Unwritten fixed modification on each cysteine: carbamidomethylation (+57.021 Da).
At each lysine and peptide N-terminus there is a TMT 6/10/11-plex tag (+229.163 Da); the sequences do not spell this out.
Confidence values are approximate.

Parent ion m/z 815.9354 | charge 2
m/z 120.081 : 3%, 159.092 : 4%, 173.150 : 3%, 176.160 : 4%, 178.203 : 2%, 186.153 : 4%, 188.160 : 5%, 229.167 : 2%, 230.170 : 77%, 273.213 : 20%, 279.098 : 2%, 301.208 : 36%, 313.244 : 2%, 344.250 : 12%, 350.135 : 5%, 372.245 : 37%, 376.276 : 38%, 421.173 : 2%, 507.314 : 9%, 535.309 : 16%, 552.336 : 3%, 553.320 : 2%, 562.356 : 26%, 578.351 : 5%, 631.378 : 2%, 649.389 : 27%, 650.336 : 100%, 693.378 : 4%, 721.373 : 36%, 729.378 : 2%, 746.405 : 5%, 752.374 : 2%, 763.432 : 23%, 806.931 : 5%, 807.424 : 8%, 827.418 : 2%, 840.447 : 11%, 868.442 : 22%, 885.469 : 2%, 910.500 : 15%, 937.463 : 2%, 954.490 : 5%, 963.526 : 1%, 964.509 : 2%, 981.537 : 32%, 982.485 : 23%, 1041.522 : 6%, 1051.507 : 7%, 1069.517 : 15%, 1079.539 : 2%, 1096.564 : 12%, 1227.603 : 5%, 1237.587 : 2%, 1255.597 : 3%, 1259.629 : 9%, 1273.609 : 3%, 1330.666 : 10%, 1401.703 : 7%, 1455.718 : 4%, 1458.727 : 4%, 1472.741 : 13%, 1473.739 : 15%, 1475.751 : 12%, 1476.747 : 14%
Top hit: AAYDAFNSWK
Confidence: 0.99
Close rivals: nothing close
Monoisotopic mass: 1629.8557 Da
Precursor mass error: +0.3 ppm
Explained intensity: 86%
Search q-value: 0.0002
Protein match: Succinate-semialdehyde dehydrogenase, mitochondrial (Aldh5a1, Q8BWF0)
Residues: 92-101
Protein's organism: Mus musculus
Measured neutral mass: 1629.856 Da
Order not shown by the fragments: none
Peak identities: 120.08 (imm F) | 159.09 (imm W) | 230.17 (intact tag) | 273.21 (a1) | 279.10 (internal YD) | 301.21 (b1) | 344.25 (a2) | 350.14 (internal AYD) | 372.25 (b2) | 376.28 (y1) | 421.17 (internal AYDA) | 507.31 (a3) | 535.31 (b3) | 562.36 (y2) | 631.38 (y3-H2O) | 649.39 (y3) | 650.34 (b4) | 693.38 (a5) | 721.37 (b5) | 746.41 (y4-NH3) | 763.43 (y4) | 806.93 (precursor-H2O 2+) | 807.42 (precursor-NH3 2+) | 840.45 (a6) | 868.44 (b6) | 910.50 (y5) | 954.49 (a7) | 963.53 (y6-H2O) | 964.51 (y6-NH3) | 981.54 (y6) | 982.49 (b7) | 1041.52 (a8) | 1051.51 (b8-H2O) | 1069.52 (b8) | 1079.54 (y7-NH3) | 1096.56 (y7) | 1227.60 (a9) | 1237.59 (b9-H2O) | 1255.60 (b9) | 1259.63 (y8) | 1330.67 (y9)

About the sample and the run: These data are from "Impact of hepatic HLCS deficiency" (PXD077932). Sample origin: Mus musculus. Conditions of this sample: run type: fraction series; material: liver; genotype: Hlcs floxed; time: 24 h fasted; tmt mix: eGFP-injected control and iCre-injected Hlcs liver knockout; fraction: 10. Digest: trypsin. Mass spectrometer: Orbitrap Fusion Lumos. Fragmentation method: HCD.